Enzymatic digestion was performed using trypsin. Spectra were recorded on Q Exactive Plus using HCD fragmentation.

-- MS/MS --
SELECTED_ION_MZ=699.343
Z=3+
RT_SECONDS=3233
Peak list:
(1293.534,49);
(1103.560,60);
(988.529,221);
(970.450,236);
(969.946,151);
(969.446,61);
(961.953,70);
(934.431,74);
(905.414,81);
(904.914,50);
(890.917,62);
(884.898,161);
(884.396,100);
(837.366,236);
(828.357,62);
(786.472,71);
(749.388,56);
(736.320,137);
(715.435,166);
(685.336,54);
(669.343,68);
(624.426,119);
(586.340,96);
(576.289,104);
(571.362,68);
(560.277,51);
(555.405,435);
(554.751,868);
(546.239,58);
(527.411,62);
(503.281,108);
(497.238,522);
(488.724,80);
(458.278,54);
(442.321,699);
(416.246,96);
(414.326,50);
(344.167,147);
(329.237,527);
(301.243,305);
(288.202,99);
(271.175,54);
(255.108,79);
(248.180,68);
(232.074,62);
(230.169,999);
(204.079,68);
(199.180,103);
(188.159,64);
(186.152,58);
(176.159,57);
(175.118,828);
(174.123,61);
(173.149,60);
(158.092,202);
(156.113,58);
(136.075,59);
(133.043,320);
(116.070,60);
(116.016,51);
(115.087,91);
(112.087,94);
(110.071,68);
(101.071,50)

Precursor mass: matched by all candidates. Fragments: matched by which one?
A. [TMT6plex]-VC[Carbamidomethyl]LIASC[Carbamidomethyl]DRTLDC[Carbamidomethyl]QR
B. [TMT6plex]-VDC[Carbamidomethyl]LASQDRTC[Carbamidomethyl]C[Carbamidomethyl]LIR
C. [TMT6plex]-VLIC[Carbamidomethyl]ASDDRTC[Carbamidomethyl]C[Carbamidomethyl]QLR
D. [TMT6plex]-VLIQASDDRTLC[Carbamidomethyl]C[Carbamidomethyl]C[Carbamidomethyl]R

Best fit: C
The number of matched b and y ions is 5 for A, 5 for B, 16 for C and 5 for D.

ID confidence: 0.99
Fragment assignments:
immonium Q: 101.071
immonium R-17: 112.087
immonium C(cam): 133.043
y1-17: 158.092
y1: 175.118
internal C[Carbamidomethyl]A-28: 204.079
whole tag: 230.169
internal C[Carbamidomethyl]A: 232.074
y2-17: 271.175
y2: 288.202
a1: 301.243
b1: 329.237
a2: 414.326
b2: 442.321
y7-17^2: 488.724
y7^2: 497.238
a3: 527.411
y8-17^2: 546.239
y8^2: 554.751
b3: 555.405
y4: 576.289
b4: 715.435
y5: 736.320
b5: 786.472
y6: 837.366
y14^2: 884.396
y14^2 isotope: 884.898
b13^2: 904.914
b13^2 isotope: 905.414
b7: 988.529
b8: 1103.560
y10-17: 1293.534